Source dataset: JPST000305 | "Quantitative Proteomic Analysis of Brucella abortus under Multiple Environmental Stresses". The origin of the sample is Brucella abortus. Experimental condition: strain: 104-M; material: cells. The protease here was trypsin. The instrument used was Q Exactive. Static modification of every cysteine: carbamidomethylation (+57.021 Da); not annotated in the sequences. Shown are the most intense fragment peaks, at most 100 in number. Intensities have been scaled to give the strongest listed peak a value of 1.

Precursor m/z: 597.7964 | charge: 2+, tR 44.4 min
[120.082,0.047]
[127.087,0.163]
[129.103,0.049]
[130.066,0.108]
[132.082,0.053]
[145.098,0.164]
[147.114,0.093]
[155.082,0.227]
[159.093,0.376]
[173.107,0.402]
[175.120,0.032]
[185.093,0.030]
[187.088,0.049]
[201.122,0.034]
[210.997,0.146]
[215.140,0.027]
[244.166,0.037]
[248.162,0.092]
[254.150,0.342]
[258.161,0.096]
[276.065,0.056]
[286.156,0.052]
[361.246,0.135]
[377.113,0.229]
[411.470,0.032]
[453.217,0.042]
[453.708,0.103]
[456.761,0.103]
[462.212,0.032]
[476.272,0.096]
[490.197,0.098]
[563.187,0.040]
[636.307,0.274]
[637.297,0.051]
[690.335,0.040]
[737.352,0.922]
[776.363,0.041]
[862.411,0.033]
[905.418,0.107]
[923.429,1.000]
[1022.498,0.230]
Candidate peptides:
  ATVWTCDLTK, probability 0.99
PTMs: only the fixed ones
Chemical formula: C52H83N13O17S
Theoretical neutral mass: 1193.5751 Da
Cleavages seen: 8 of 9
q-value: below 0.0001
From protein: Arginine biosynthesis bifunctional protein ArgJ (argJ, Q57AV8)
Species: Brucella abortus
Precursor neutral mass: 1193.578 Da
Stretches of unproven order: A1-T2
Annotated peaks:
147.114: y1
248.162: y2
361.246: y3
476.272: y4
636.307: y5
737.352: y6
923.429: y7
462.212: y7(2+)
1022.498: y8
129.103: y1-H2O
905.418: y7-H2O
453.217: y7-H2O(2+)
453.708: y7-NH3(2+)
155.082: b2-H2O
254.150: b3-H2O
145.098: a2
244.166: a3
201.122: internal TV
215.140: internal LT
258.161: internal VW-CO
276.065: internal CD
286.156: internal VW
377.113: internal TCD
490.197: internal TCDL
159.093: Imm-W